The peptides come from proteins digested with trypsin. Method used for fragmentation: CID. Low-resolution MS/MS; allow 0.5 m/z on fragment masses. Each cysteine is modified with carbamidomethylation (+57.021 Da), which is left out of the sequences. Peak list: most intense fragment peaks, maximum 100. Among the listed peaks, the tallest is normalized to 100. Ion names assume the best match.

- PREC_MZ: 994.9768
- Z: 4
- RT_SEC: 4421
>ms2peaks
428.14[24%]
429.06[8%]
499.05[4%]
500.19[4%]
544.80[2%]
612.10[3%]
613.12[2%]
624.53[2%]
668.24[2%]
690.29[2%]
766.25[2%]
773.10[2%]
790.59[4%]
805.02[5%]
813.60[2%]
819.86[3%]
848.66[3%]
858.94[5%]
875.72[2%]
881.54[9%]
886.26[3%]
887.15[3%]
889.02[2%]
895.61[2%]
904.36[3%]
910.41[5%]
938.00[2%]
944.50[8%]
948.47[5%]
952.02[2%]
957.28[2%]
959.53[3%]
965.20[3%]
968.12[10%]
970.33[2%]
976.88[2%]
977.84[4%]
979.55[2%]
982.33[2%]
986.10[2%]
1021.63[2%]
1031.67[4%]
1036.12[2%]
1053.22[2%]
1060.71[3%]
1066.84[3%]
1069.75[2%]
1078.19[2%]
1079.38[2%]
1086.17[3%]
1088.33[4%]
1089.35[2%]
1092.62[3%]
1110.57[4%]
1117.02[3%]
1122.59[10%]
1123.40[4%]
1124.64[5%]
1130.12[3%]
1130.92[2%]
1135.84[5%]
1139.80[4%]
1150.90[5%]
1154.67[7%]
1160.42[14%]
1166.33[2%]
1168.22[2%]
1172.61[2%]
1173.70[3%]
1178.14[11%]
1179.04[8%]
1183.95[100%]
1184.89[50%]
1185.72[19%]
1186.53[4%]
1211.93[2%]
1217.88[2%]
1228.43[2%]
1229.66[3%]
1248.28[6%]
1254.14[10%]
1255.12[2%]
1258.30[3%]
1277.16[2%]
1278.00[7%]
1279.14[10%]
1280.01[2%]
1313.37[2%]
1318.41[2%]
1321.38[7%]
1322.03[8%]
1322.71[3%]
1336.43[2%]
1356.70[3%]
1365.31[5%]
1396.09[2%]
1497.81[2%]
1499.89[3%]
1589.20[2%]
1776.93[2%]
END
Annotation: 428.14 (y4+), 886.26 (y8+), 1088.33 (y10+ +TT), 968.12 (y18++), 1160.42 (b11+), 881.54 (b24+++), 1122.59 (b30+++), 1183.95 (b32+++ +LA), 1254.14 (b34+++ +PL), 1178.14 (b32-H2O+++ or b32-NH3+++), 429.06 (y4+ isotope), 1089.35 (y10+ isotope)
Best match: DAPMFVVGVN(deam)EHEYKPDLDIVSNASCTTNCLAPLAK [55%]; DAPMFVVGVNEHEYKPDLDIVSN(deam)ASCTTNCLAPLAK [20%]; none of these [25%]
Observed mass: 3975.878 Da